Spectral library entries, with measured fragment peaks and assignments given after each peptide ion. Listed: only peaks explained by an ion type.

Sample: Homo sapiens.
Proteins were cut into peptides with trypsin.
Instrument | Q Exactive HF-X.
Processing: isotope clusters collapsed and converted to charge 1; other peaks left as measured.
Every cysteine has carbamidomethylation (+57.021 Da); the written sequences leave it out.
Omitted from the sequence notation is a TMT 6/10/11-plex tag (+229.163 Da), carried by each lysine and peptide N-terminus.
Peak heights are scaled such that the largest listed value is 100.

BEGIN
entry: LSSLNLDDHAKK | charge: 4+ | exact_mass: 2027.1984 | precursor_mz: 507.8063
|peak_mz|I(rel)|ion|
|---:|---:|---:|
|110.071|84|immonium H|
|230.170|88|tag ion|
|315.259|9|a(1)|
|343.254|21|b(1)|
|376.276|52|y(1)|
|412.276|5|b(2)-H2O|
|430.287|23|b(2)|
|489.324|16|a(3)|
|499.308|22|b(3)-H2O|
|517.319|87|b(3)|
|602.408|14|a(4)|
|630.403|41|b(4)|
|733.534|37|y(2)|
|744.447|51|b(5)|
|804.572|89|y(3)|
|941.630|100|y(4)|
|972.558|6|b(7)|
|1056.658|49|y(5)|
|1087.585|9|b(8)|
|1153.672|6|y(6)-H2O|
|1171.685|57|y(6)|
|1266.766|17|y(7)-H2O|
|1284.771|19|y(7)|
|1398.813|9|y(8)|
END
P(correct): 99%

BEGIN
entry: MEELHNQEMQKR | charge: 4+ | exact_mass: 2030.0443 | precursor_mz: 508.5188
|peak_mz|I(rel)|ion|
|---:|---:|---:|
|101.071|4|immonium Q|
|102.055|4|immonium E|
|110.071|100|immonium H|
|112.087|2|immonium R-NH3|
|158.092|4|y(1)-NH3|
|175.119|19|y(1)|
|230.170|18|tag ion|
|361.210|3|b(1)|
|490.253|9|b(2)|
|591.301|5|a(3)|
|619.294|22|b(3)|
|704.385|3|a(4)|
|732.380|10|b(4)|
|791.475|4|y(4)|
|920.518|2|y(5)|
|1048.577|6|y(6)|
|1145.593|6|y(7)-NH3|
|1162.619|24|y(7)|
|1299.677|11|y(8)|
|2031.054|2|precursor|
END
P(correct): 99%

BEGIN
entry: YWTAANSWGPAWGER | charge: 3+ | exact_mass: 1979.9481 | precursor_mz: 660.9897
|peak_mz|I(rel)|ion|
|---:|---:|---:|
|102.055|21|immonium E|
|136.076|18|immonium Y|
|158.092|10|y(1)-NH3|
|159.092|69|immonium W|
|175.119|52|y(1)|
|230.170|100|tag ion|
|361.183|11|y(3)|
|365.239|9|a(1)|
|393.234|36|b(1)|
|547.262|17|y(4)|
|579.312|13|b(2)|
|618.299|14|y(5)|
|680.361|28|b(3)|
|715.352|34|y(6)|
|733.387|13|b(4)-H2O|
|751.397|33|b(4)|
|772.373|59|y(7)|
|822.434|27|b(5)|
|936.478|12|b(6)|
|958.450|13|y(8)|
|1005.499|8|b(7)-H2O|
|1023.506|8|b(7)|
END
P(correct): 99%

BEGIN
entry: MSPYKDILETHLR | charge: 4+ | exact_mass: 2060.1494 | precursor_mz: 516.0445
|peak_mz|I(rel)|ion|
|---:|---:|---:|
|102.055|2|immonium E|
|110.071|9|immonium H|
|136.076|3|immonium Y|
|158.092|2|y(1)-NH3|
|175.119|13|y(1)|
|213.134|5|y(3)++|
|223.155|1|internal HL-CO|
|230.170|28|tag ion|
|239.114|4|internal TH|
|251.151|3|internal HL|
|271.176|2|y(2)-NH3|
|288.203|7|y(2)|
|333.215|2|a(1)|
|350.145|2|internal ETH-H2O|
|352.197|1|internal THL|
|361.210|6|b(1)|
|368.156|3|internal ETH|
|408.235|3|y(3)-NH3|
|420.247|3|a(2)|
|425.262|6|y(3)|
|430.232|4|b(2)-H2O|
|448.242|28|b(2)|
|473.292|8|internal KD|
|481.240|1|internal LETH|
|509.282|1|y(4)-NH3|
|526.309|16|y(4)|
|527.284|1|b(3)-H2O|
|545.295|3|b(3)|
|636.355|3|internal YKD|
|637.340|6|y(5)-H2O|
|655.352|17|y(5)|
|733.408|7|internal PYKD|
|768.435|13|y(6)|
|881.520|1|y(7)|
|996.546|1|y(8)|
|1037.620|3|a(5)|
|1065.617|12|b(5)|
|1180.644|100|b(6)|
|1265.733|3|a(7)|
|1293.728|12|b(7)|
|1353.806|3|y(9)|
|1378.814|1|a(8)|
|1406.811|4|b(8)|
END
P(correct): 99%